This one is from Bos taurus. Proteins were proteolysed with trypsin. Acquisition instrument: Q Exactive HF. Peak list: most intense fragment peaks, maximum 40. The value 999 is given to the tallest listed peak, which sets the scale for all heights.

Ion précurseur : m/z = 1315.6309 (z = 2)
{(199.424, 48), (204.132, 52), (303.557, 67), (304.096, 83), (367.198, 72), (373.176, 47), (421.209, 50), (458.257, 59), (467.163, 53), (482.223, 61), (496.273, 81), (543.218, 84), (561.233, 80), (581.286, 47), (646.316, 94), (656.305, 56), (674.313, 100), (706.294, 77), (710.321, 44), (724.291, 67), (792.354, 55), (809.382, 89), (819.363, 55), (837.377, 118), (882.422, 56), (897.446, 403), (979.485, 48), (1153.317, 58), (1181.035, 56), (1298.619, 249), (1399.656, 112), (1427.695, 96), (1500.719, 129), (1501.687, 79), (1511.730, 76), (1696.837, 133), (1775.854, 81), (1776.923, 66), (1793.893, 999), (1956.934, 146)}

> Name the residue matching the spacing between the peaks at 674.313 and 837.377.
For a gap of 163.064, the match is tyrosine (Y), with residue mass 163.063.

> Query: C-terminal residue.
Lysine, i.e. K.

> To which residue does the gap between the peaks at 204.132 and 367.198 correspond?
Peak-to-peak difference 163.066; matches tyrosine (Y), residue mass 163.063.

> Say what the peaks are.
* 1793.893 = y_17
* 897.446 = y_17(2+)
* 1298.619 = y_12
* 1956.934 = y_18
* 1696.837 = y_16
* 1500.719 = y_14
* 837.377 = b_8
* 1399.656 = y_13
* 674.313 = b_7
* 646.316 = a_7
* 809.382 = a_8
* 543.218 = b_6-H2O
* 304.096 = b_3
* 1775.854 = y_17-H2O
* 496.273 = internal PPVTT
* 561.233 = b_6
* 367.198 = y_3
* 482.223 = y_4
* 656.305 = b_7-H2O
* 882.422 = y_8
* 819.363 = b_8-H2O
* 204.132 = y_2
* 421.209 = internal SGIY
* 581.286 = y_5

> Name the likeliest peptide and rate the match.
GMDLSGIYPPVTTPFTATAEVDYGK, probability 0.90